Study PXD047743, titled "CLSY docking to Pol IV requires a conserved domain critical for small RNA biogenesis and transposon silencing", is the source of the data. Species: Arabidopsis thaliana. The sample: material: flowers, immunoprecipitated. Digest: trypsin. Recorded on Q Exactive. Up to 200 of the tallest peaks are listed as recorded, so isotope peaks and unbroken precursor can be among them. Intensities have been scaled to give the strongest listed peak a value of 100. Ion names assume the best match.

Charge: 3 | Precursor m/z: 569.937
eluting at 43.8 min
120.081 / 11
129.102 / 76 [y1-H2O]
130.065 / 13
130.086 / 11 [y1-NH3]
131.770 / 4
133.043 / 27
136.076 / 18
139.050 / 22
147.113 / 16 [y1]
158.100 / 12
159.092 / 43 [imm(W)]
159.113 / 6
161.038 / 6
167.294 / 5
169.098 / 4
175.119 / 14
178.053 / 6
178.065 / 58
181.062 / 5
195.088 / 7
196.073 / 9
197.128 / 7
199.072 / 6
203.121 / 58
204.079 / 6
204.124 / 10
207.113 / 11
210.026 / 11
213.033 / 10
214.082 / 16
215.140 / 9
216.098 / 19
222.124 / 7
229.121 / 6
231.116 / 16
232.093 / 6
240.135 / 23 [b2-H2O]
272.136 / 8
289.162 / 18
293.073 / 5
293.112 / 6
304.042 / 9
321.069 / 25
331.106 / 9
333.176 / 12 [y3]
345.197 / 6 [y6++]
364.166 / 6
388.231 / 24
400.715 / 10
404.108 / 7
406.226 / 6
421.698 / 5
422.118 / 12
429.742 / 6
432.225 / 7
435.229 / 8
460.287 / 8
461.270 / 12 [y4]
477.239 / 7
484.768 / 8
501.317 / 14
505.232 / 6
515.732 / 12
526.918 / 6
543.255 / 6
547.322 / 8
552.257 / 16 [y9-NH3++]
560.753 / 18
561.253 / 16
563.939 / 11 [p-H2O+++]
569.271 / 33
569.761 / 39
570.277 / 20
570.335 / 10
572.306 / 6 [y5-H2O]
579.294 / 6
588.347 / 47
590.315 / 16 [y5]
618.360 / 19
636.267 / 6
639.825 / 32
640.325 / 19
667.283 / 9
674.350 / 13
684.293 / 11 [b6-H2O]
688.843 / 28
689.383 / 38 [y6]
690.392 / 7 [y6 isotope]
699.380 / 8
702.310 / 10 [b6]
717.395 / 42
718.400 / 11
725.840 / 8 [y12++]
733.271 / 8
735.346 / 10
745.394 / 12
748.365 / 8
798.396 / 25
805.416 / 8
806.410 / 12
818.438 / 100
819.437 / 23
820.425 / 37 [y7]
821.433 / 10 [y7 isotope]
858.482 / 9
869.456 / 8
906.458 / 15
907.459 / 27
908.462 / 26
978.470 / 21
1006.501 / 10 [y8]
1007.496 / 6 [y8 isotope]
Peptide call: EKSDQNWMVEKGEK, probability 0.99
PTMs: none
Chemical formula: C72H114N20O26S
Intensity explained: 22%
Bonds covered: 8 of 13
Protein match: Probable methyltransferase PMT8 (At1g04430, Q940J9)
Location: 165-178
Observed mass: 1706.789 Da